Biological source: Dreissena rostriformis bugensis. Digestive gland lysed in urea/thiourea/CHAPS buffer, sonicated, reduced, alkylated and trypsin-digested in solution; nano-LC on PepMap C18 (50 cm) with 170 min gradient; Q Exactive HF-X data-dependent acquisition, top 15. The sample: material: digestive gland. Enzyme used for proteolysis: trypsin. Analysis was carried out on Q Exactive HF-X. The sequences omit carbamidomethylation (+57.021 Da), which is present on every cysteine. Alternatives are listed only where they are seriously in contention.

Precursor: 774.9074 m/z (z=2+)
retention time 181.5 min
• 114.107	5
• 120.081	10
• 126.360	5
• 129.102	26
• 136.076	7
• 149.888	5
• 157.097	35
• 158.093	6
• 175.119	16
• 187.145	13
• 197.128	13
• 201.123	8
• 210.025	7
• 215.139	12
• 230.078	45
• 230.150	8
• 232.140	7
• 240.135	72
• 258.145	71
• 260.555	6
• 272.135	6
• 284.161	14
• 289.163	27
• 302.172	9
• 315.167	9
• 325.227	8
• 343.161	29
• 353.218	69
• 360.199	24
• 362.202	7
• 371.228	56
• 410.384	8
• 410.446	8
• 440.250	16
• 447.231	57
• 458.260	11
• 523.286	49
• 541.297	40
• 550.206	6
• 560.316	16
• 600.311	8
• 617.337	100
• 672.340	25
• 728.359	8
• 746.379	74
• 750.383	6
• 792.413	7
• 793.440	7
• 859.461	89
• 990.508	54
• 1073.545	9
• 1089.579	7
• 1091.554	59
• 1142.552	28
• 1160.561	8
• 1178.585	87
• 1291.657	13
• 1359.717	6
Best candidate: [Carbamyl]-LTLSTMLEGLSAGGR
ID confidence: good
Mods: carbamylation on the N-terminus
Calculated mass: 1547.7977 Da
Mass error: +1.6 ppm
Matched intensity: 80%
Backbone bonds with an ion: 14 of 14
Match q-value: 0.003
Order not fixed by the main ion series: none
Peak identities: a1 129.10, b1 157.10, y1-17 158.09, y1 175.12, int TL-28 187.15, int TL-18 197.13, int LS 201.12, int TL 215.14, a2 230.15, y2 232.14, b2-18 240.14, b2 258.15, y3-17 272.14, int TLS-18 284.16, y3 289.16, int TLS 302.17, b3-18 353.22, y4 360.20, b3 371.23, b4-18 440.25, y5 447.23, b4 458.26, b5-18 541.30, y6 560.32, y7-17 600.31, y7 617.34, b6-18 672.34, y8 746.38, y9 859.46, y10 990.51, y11-18 1073.55, y11 1091.55, y12 1178.59, y13 1291.66